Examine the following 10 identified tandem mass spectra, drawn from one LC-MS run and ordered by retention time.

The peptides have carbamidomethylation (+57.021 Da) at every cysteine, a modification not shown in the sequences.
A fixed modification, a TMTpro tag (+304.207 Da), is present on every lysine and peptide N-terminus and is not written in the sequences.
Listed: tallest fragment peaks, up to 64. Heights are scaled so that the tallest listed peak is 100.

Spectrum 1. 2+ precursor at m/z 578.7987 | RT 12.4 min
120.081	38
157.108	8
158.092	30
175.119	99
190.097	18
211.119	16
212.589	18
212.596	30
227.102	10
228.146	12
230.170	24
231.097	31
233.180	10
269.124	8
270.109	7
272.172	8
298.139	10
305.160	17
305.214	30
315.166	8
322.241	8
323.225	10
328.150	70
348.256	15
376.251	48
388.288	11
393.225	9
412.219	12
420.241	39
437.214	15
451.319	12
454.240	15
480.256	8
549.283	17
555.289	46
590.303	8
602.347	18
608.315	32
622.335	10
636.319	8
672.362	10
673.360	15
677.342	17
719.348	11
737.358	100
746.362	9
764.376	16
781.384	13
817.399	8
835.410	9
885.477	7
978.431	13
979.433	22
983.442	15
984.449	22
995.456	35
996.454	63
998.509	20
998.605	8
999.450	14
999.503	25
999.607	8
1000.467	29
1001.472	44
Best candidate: DTAQDFR
How sure: 95%
Bonds covered: 4 of 6
Peak assignments: 175.119 is y(1), 437.214 is y(3), 737.358 is y(6), 420.241 is b(1), 835.410 is b(5), 157.108 is y(1)-H2O, 158.092 is y(1)-NH3, 305.160 is y(2)-NH3, 719.348 is y(6)-H2O, 817.399 is b(5)-H2O, 120.081 is immonium F, 305.214 is intact tag

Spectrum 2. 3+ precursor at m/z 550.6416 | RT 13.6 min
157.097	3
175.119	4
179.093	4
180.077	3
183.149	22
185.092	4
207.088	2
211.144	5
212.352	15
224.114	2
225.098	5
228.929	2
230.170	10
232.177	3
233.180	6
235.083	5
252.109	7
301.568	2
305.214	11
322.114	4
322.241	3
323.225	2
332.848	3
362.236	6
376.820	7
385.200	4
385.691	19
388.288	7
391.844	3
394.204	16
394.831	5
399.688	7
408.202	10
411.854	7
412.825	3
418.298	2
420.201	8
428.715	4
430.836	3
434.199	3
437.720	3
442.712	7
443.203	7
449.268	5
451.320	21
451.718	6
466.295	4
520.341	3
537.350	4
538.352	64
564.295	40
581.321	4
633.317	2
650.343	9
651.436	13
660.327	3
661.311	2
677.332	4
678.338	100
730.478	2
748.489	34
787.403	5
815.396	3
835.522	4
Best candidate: GSDNHSPISK
How sure: 99%
Bonds covered: 9 of 9
Peak assignments: 451.320 is y(1), 538.352 is y(2), 651.436 is y(3), 748.489 is y(4), 835.522 is y(5), 362.236 is b(1), 449.268 is b(2), 564.295 is b(3), 678.338 is b(4), 815.396 is b(5), 408.202 is b(5)²⁺, 451.718 is b(6)²⁺, 520.341 is y(2)-H2O, 730.478 is y(4)-H2O, 660.327 is b(4)-H2O, 661.311 is b(4)-NH3, 399.688 is b(5)-NH3²⁺, 442.712 is b(6)-H2O²⁺, 443.203 is b(6)-NH3²⁺, 650.343 is a(4), 787.403 is a(5), 157.097 is SP-CO internal, 183.149 is PI-CO internal, 185.092 is SP internal, 207.088 is HS-H2O internal, 211.144 is PI internal, 224.114 is NH-CO internal, 225.098 is HS internal, 252.109 is NH internal, 305.214 is intact tag

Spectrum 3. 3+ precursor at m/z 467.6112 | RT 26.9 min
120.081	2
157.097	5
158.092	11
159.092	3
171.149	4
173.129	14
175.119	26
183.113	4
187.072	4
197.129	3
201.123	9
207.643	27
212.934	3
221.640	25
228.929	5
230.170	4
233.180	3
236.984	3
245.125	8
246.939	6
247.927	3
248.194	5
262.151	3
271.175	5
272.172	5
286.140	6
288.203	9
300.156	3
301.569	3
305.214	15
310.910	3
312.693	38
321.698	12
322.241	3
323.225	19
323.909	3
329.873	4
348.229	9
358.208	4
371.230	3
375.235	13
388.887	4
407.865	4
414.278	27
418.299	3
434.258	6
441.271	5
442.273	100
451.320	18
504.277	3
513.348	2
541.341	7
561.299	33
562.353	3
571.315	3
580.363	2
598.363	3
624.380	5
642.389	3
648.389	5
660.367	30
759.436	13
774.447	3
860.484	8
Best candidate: HVTVVGELSR
How sure: 99%
Bonds covered: 9 of 9
Peak assignments: 175.119 is y(1), 262.151 is y(2), 375.235 is y(3), 504.277 is y(4), 561.299 is y(5), 660.367 is y(6), 759.436 is y(7), 860.484 is y(8), 442.273 is b(1), 221.640 is b(1)²⁺, 541.341 is b(2), 271.175 is b(2)²⁺, 642.389 is b(3), 321.698 is b(3)²⁺, 371.230 is b(4)²⁺, 158.092 is y(1)-NH3, 245.125 is y(2)-NH3, 358.208 is y(3)-NH3, 624.380 is b(3)-H2O, 312.693 is b(3)-H2O²⁺, 414.278 is a(1), 513.348 is a(2), 157.097 is VG internal, 173.129 is VT-CO internal, 183.113 is VT-H2O internal, 187.072 is GE internal, 201.123 is VT internal, 286.140 is VGE internal, 300.156 is GEL internal, 305.214 is intact tag

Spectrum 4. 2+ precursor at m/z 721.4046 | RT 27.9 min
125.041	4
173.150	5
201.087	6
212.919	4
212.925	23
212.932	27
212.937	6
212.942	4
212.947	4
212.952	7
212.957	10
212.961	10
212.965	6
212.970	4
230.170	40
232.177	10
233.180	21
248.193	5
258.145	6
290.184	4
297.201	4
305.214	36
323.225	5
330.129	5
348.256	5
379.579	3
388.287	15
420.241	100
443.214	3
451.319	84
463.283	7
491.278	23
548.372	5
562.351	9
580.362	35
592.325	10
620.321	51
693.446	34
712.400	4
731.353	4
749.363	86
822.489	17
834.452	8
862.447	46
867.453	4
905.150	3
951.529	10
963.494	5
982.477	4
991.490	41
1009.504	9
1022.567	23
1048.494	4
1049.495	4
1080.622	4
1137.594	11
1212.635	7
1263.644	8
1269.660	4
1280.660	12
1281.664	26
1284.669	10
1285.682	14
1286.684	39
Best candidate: DAEELEK
How sure: 99%
Bonds covered: 6 of 6
Peak assignments: 451.319 is y(1), 580.362 is y(2), 693.446 is y(3), 822.489 is y(4), 951.529 is y(5), 1022.567 is y(6), 420.241 is b(1), 491.278 is b(2), 620.321 is b(3), 749.363 is b(4), 862.447 is b(5), 991.490 is b(6), 562.351 is y(2)-H2O, 731.353 is b(4)-H2O, 463.283 is a(2), 592.325 is a(3), 834.452 is a(5), 963.494 is a(6), 712.400 is precursor-H2O²⁺, 201.087 is AE internal, 330.129 is AEE internal, 443.214 is AEEL internal, 305.214 is intact tag

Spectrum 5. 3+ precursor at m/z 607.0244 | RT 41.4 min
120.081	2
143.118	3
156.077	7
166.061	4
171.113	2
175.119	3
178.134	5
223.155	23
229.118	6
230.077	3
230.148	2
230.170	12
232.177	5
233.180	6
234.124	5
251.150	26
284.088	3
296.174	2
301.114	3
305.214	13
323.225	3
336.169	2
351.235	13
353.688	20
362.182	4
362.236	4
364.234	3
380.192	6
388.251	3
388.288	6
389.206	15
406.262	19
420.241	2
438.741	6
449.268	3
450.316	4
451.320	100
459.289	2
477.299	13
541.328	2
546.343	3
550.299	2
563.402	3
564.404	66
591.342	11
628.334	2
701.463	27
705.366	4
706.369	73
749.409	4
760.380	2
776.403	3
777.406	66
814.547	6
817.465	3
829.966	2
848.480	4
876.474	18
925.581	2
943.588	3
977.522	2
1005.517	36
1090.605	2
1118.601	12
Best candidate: TANDAVELHIK
How sure: 99%
Bonds covered: 10 of 10
Peak assignments: 451.320 is y(1), 564.404 is y(2), 701.463 is y(3), 351.235 is y(3)²⁺, 814.547 is y(4), 943.588 is y(5), 406.262 is b(1), 477.299 is b(2), 591.342 is b(3), 706.369 is b(4), 777.406 is b(5), 876.474 is b(6), 1005.517 is b(7), 1118.601 is b(8), 628.334 is b(9)²⁺, 925.581 is y(5)-H2O, 459.289 is b(2)-H2O, 760.380 is b(5)-NH3, 749.409 is a(5), 848.480 is a(6), 977.522 is a(7), 1090.605 is a(8), 143.118 is AV-CO internal, 171.113 is AV internal, 223.155 is LH-CO internal, 229.118 is VE internal, 230.077 is ND internal, 251.150 is LH internal, 301.114 is AND internal, 362.182 is ELH-H2O internal, 364.234 is LHI internal, 380.192 is ELH internal, 305.214 is intact tag

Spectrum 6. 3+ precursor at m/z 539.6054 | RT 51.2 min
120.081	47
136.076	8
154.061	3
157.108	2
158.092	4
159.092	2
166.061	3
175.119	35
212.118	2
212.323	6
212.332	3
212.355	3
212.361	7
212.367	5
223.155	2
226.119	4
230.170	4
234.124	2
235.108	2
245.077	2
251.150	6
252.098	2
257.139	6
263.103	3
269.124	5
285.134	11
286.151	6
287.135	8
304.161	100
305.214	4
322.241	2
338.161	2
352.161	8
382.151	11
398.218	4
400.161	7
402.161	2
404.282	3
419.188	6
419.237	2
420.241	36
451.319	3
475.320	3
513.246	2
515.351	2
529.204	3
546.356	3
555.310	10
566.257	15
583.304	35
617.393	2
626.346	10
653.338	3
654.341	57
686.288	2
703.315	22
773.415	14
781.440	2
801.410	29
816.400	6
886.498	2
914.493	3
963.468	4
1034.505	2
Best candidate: DYAFIHFDER
How sure: 99%
Bonds covered: 9 of 9
Peak assignments: 175.119 is y(1), 304.161 is y(2), 419.188 is y(3), 566.257 is y(4), 703.315 is y(5), 352.161 is y(5)²⁺, 816.400 is y(6), 963.468 is y(7), 1034.505 is y(8), 420.241 is b(1), 583.304 is b(2), 654.341 is b(3), 801.410 is b(4), 914.493 is b(5), 157.108 is y(1)-H2O, 158.092 is y(1)-NH3, 286.151 is y(2)-H2O, 287.135 is y(2)-NH3, 402.161 is y(3)-NH3, 686.288 is y(5)-NH3, 555.310 is a(2), 626.346 is a(3), 773.415 is a(4), 886.498 is a(5), 223.155 is IH-CO internal, 235.108 is YA internal, 245.077 is DE internal, 251.150 is IH internal, 257.139 is HF-CO internal, 263.103 is FD internal, 285.134 is HF internal, 398.218 is FIH internal, 400.161 is HFD internal, 513.246 is IHFD internal, 529.204 is HFDE internal, 120.081 is immonium F, 136.076 is immonium Y, 305.214 is intact tag

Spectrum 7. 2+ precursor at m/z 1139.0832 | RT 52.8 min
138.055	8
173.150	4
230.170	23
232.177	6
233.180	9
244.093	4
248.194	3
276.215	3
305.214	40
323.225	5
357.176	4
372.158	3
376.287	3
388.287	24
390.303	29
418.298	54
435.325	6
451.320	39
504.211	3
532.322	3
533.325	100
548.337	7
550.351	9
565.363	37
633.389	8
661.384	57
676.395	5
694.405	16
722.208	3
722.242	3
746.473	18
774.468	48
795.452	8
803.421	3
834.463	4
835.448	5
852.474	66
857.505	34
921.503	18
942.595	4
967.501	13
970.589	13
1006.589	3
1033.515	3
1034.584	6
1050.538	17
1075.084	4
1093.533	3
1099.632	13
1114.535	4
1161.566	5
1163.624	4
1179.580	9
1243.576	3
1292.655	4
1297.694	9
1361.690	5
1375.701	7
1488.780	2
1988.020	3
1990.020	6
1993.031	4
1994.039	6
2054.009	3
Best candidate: IDQLM[+15.9949]IEM[+15.9949]DGTENK
How sure: 99%
Bonds covered: 13 of 13
Peak assignments: 451.320 is y(1), 565.363 is y(2), 694.405 is y(3), 795.452 is y(4), 852.474 is y(5), 967.501 is y(6), 1114.535 is y(7), 1243.576 is y(8), 418.298 is b(1), 533.325 is b(2), 661.384 is b(3), 774.468 is b(4), 921.503 is b(5), 1034.584 is b(6), 1163.624 is b(7), 548.337 is y(2)-NH3, 676.395 is y(3)-H2O, 834.463 is y(5)-H2O, 835.448 is y(5)-NH3, 1050.538 is y(7)-CH4SO, 1179.580 is y(8)-CH4SO, 857.505 is b(5)-CH4SO, 970.589 is b(6)-CH4SO, 1099.632 is b(7)-CH4SO, 1292.655 is b(8)-H2O, 1361.690 is b(9)-CH4SO, 390.303 is a(1), 633.389 is a(3), 746.473 is a(4), 1006.589 is a(6), 244.093 is DQ internal, 357.176 is DQL internal, 504.211 is DQLM[+15.9949] internal, 305.214 is intact tag

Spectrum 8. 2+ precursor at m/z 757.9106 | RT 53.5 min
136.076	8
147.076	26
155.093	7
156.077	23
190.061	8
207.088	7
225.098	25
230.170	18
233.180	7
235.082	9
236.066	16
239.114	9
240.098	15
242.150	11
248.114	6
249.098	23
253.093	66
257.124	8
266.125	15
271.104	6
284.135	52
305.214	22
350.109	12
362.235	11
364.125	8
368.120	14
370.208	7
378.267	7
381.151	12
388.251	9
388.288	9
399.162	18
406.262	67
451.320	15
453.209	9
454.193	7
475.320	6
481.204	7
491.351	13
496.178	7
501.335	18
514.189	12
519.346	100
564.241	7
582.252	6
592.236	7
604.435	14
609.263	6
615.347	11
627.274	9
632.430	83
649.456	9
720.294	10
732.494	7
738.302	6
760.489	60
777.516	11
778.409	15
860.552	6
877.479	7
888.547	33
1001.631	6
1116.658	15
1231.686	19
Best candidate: TLLQQLDDHQ
How sure: 99%
Bonds covered: 9 of 9
Peak assignments: 147.076 is y(1), 284.135 is y(2), 399.162 is y(3), 514.189 is y(4), 627.274 is y(5), 406.262 is b(1), 519.346 is b(2), 632.430 is b(3), 760.489 is b(4), 888.547 is b(5), 1001.631 is b(6), 1116.658 is b(7), 1231.686 is b(8), 266.125 is y(2)-H2O, 381.151 is y(3)-H2O, 496.178 is y(4)-H2O, 609.263 is y(5)-H2O, 738.302 is y(6)-NH3, 501.335 is b(2)-H2O, 378.267 is a(1), 491.351 is a(2), 604.435 is a(3), 732.494 is a(4), 860.552 is a(5), 225.098 is DH-CO internal, 242.150 is LQ internal, 253.093 is DH internal, 257.124 is QQ internal, 368.120 is DDH internal, 370.208 is LQQ internal, 481.204 is LDDH internal, 305.214 is intact tag

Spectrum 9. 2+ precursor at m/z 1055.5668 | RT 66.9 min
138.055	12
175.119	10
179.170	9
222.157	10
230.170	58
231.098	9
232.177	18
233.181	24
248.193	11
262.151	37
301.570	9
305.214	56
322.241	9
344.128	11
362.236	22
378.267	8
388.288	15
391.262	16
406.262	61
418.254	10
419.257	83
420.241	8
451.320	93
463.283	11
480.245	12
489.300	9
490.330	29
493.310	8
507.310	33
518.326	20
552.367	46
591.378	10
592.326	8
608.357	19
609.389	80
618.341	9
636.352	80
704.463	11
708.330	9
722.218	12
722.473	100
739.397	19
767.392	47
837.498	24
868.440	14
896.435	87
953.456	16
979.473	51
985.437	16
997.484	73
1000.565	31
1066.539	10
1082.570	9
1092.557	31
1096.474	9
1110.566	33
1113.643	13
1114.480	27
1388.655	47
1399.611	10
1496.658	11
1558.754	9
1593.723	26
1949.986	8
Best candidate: TTEMETIYDLGTK
How sure: 99%
Bonds covered: 12 of 12
Peak assignments: 451.320 is y(1), 552.367 is y(2), 609.389 is y(3), 722.473 is y(4), 837.498 is y(5), 1000.565 is y(6), 1113.643 is y(7), 406.262 is b(1), 507.310 is b(2), 636.352 is b(3), 767.392 is b(4), 896.435 is b(5), 997.484 is b(6), 1110.566 is b(7), 1388.655 is b(9), 1558.754 is b(11), 591.378 is y(3)-H2O, 704.463 is y(4)-H2O, 489.300 is b(2)-H2O, 618.341 is b(3)-H2O, 979.473 is b(6)-H2O, 1092.557 is b(7)-H2O, 378.267 is a(1), 608.357 is a(3), 739.397 is a(4), 868.440 is a(5), 1082.570 is a(7), 231.098 is TE internal, 305.214 is intact tag

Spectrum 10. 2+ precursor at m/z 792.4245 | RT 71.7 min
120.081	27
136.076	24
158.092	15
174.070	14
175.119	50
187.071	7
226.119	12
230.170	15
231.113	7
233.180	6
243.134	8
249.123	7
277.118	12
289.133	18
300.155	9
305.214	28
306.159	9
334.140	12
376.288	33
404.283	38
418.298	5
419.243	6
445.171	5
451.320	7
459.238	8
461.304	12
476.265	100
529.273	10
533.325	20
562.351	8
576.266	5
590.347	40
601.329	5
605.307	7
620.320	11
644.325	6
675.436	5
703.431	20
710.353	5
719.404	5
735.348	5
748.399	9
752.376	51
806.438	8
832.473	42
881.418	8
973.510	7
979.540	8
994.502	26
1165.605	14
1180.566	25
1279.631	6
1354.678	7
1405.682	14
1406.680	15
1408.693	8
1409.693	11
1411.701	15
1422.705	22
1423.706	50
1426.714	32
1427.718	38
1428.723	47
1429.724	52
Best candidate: VGEIEFEGLMR
How sure: 99%
Bonds covered: 10 of 10
Peak assignments: 175.119 is y(1), 306.159 is y(2), 419.243 is y(3), 476.265 is y(4), 605.307 is y(5), 752.376 is y(6), 881.418 is y(7), 994.502 is y(8), 1180.566 is y(10), 404.283 is b(1), 461.304 is b(2), 590.347 is b(3), 703.431 is b(4), 832.473 is b(5), 979.540 is b(6), 1165.605 is b(8), 158.092 is y(1)-NH3, 289.133 is y(2)-NH3, 459.238 is y(4)-NH3, 735.348 is y(6)-NH3, 376.288 is a(1), 562.351 is a(3), 675.436 is a(4), 187.071 is GE internal, 243.134 is EI internal, 249.123 is EF-CO internal, 277.118 is EF internal, 300.155 is GEI internal, 334.140 is FEG internal, 120.081 is immonium F, 305.214 is intact tag

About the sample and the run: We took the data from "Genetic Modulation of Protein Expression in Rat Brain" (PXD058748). In terms of species, the sample is from Rattus norvegicus. Conditions of this sample: material: whole brain. Peptides were generated by digestion with trypsin. Note that the data were acquired on Orbitrap Fusion with HCD fragmentation.